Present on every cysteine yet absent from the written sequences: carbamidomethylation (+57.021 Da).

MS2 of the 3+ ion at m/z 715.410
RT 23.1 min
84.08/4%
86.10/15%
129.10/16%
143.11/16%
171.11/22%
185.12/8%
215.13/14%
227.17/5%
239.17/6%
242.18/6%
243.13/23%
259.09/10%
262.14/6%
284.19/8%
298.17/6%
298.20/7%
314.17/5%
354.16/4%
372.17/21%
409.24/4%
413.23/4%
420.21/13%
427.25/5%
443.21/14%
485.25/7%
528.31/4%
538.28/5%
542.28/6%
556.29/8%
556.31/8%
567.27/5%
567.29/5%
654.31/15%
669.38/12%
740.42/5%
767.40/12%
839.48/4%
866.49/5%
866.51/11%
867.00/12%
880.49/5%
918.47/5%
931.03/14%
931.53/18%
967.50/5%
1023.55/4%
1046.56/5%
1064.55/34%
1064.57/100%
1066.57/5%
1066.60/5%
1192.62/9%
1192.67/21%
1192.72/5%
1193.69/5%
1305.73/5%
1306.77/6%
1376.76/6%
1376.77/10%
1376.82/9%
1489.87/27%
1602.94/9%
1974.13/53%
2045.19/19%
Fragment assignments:
ion	m/z
imm K-17	84.08
imm L/I	86.10
y2	262.14
y4	420.21
int. ALEE	443.21
b5	542.28
y5	567.29
y6	654.31
y7	767.40
b8	839.48
y16^2+	866.49
y8	880.49
y17^2+	931.03
y17^2+ isotope	931.53
y9	967.50
y10-18	1046.56
y10	1064.57
y11	1192.67
y12	1305.73
y13	1376.77
y14	1489.87
y15	1602.94
y18	1974.13
y19	2045.19
Peptide matches: {"VALEEILALKPSLLSFSADK": "99%"}
Theoretical neutral mass: 2143.2140 Da
Intensity explained: 52%
Bond coverage: 17 of 19
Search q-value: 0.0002
Observed mass: 2143.208 Da
Residues the ladder does not order: S17-A18, D19-K20

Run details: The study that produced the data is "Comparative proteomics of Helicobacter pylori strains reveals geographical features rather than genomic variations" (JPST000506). The sample: organism: Helicobacter pylori. The protease used was trypsin.